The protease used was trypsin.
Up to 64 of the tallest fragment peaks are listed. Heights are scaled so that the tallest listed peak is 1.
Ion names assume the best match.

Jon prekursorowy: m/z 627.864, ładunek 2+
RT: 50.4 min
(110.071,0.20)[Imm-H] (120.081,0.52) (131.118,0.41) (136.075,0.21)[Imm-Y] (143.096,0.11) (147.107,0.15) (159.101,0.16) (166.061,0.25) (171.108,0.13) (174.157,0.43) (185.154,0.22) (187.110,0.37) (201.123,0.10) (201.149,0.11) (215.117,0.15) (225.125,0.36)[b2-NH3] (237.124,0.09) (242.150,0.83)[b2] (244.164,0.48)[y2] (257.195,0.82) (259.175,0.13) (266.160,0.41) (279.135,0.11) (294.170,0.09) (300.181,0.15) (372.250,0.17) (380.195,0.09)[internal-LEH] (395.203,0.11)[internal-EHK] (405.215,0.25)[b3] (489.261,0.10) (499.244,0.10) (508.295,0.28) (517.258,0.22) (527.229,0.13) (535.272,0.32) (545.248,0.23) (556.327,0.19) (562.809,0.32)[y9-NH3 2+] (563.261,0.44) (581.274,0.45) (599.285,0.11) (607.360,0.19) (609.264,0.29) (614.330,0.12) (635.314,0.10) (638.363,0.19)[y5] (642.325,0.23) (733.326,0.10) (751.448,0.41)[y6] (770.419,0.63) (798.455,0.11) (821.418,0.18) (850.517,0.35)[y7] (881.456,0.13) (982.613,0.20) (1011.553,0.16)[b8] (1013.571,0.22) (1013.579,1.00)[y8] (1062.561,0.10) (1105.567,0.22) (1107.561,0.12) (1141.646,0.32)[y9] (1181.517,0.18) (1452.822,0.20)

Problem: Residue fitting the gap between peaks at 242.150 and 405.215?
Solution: The separation is 163.065, consistent with tyrosine (Y) at residue mass 163.063.

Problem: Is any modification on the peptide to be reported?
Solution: No, none.

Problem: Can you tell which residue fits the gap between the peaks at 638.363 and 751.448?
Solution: The difference is 113.085, which corresponds to leucine or isoleucine (L/I), residue mass 113.084.

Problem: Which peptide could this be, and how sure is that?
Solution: IQYVLEHKPK
Estimated confidence: 99%

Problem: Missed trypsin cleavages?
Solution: No missed sites.